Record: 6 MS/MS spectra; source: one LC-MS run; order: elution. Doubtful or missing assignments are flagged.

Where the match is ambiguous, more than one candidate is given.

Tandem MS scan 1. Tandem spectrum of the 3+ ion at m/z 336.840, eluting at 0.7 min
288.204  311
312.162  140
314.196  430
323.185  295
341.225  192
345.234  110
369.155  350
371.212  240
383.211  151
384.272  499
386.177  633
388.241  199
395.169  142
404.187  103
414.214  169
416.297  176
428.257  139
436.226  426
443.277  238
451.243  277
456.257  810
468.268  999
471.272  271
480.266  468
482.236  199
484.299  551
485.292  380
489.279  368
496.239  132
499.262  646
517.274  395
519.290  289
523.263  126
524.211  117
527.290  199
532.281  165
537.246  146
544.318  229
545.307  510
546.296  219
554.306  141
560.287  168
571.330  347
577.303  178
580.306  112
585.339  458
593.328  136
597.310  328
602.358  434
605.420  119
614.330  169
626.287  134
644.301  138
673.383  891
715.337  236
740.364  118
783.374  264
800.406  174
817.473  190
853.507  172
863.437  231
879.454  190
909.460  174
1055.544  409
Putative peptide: HAGEEPGRR, probability 98%
Matched intensity: 21%
Backbone bonds with an ion: 5 of 8
Protein match: Protein bassoon (Bsn, O88737)
Peaks accounted for: 388.24 y3 | 485.29 y4 | 614.33 y5 | 800.41 y7 | 436.23 y8²⁺ | 395.17 b4 | 524.21 b5 | 314.20 y2-NH3 | 371.21 y3-NH3 | 468.27 y4-NH3 | 597.31 y5-NH3 | 783.37 y7-NH3

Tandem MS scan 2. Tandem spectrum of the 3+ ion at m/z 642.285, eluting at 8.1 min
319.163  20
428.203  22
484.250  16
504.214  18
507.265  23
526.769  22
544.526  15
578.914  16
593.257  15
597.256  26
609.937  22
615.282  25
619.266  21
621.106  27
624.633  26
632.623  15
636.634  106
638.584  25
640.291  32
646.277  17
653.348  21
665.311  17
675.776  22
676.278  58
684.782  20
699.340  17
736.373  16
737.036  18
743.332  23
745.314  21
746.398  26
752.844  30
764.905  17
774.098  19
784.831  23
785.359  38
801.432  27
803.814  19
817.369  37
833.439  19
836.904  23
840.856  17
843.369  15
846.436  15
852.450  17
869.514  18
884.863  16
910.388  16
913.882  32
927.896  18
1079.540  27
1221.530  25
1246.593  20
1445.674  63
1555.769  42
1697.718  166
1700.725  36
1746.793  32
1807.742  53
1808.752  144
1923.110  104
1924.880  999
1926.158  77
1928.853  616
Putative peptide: VQESLEGEEM[Oxidation]DEETKR, probability 60%
Peaks accounted for: 684.78 y11²⁺ | 784.83 y13²⁺ | 1697.72 y14 | 675.78 y11-H2O²⁺ | 676.28 y11-NH3²⁺ | 752.84 y13-CH4SO²⁺ | 840.86 y14-NH3²⁺ | 1807.74 y15-H2O | 1808.75 y15-NH3

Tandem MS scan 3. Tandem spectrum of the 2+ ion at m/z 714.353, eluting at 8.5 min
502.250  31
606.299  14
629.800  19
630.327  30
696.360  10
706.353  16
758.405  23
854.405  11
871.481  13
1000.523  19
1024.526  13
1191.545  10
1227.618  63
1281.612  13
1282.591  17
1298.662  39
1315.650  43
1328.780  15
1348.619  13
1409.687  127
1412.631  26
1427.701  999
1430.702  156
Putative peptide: EAPPRELTEEEK, probability 90%
Matched intensity: 65%
Backbone bonds with an ion: 3 of 11
Protein match: Cytoplasmic dynein 1 intermediate chain 1 (Dync1i1, O88485)
Peaks accounted for: 1227.62 y10 | 1298.66 y11 | 1281.61 b11 | 1427.70 p

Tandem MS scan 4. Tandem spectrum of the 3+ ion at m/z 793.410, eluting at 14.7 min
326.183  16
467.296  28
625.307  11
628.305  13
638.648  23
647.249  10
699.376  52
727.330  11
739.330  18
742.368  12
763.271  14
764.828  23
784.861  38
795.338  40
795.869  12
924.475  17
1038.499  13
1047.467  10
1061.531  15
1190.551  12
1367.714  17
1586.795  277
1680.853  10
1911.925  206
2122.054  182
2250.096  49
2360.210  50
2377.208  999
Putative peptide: KQPIPTETFQVADSHPEVAQR, probability 90%
Matched intensity: 26%
Backbone bonds with an ion: 6 of 20
Protein match: Semaphorin-7A (Sema7a, Q9QUR8)
Peaks accounted for: 699.38 y6 | 1038.50 y9 | 742.37 y13²⁺ | 1911.93 y17 | 2122.05 y19 | 1061.53 y19²⁺ | 2250.10 y20 | 467.30 b4

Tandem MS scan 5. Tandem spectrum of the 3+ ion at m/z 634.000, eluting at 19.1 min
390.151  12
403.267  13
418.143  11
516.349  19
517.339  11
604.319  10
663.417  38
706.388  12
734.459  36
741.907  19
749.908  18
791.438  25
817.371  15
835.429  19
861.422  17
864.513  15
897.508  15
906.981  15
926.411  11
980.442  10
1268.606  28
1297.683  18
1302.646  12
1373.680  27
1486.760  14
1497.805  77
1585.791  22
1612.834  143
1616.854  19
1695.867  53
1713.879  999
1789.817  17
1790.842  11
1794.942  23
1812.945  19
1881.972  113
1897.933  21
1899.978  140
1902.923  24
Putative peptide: SVTDSIRDEYAFLQKK, probability 99%
Matched intensity: 76%
Backbone bonds with an ion: 10 of 15
Protein match: Dynamin-1-like protein (Dnm1l, Q8K1M6)
Peaks accounted for: 403.27 y3 | 516.35 y4 | 663.42 y5 | 734.46 y6 | 897.51 y7 | 1297.68 y10 | 1497.81 y12 | 1612.83 y13 | 1713.88 y14 | 1812.95 y15 | 906.98 y15²⁺ | 1695.87 y14-H2O | 1794.94 y15-H2O | 1899.98 p

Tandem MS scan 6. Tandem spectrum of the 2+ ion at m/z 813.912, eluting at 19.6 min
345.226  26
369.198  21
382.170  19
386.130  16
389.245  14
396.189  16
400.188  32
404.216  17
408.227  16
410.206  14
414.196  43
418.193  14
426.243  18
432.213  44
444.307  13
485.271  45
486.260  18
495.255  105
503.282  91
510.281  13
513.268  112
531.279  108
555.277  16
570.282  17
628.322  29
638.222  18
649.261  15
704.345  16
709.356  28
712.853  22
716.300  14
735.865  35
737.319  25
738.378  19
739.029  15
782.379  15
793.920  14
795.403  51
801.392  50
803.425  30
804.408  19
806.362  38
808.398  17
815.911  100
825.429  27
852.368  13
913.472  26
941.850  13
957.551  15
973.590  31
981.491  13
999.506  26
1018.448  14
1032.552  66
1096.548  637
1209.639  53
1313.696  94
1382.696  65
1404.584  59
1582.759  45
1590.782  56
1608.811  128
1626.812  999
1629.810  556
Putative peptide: VGSSSLPSSSM[Oxidation]FVLGR, probability 90%
Matched intensity: 53%
Backbone bonds with an ion: 6 of 15
Protein match: Nuclear pore complex protein Nup153 (Nup153, E9Q3G8)
Peaks accounted for: 345.23 y3 | 825.43 y7 | 999.51 y9 | 1096.55 y10 | 1209.64 y11 | 735.87 y14²⁺ | 418.19 b5 | 531.28 b6 | 628.32 b7 | 808.40 y7-NH3 | 981.49 y9-H2O | 1032.55 y10-CH4SO | 400.19 b5-H2O | 513.27 b6-H2O | 1018.45 b11-H2O | 503.28 a6 | 1626.81 p

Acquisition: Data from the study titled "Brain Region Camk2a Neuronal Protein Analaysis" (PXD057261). Taxon: Mus musculus. Sample details: extract: BONCAT-labelled protein enrichment (DBCO beads). For digestion, trypsin was used. Instrument for these spectra: timsTOF Pro.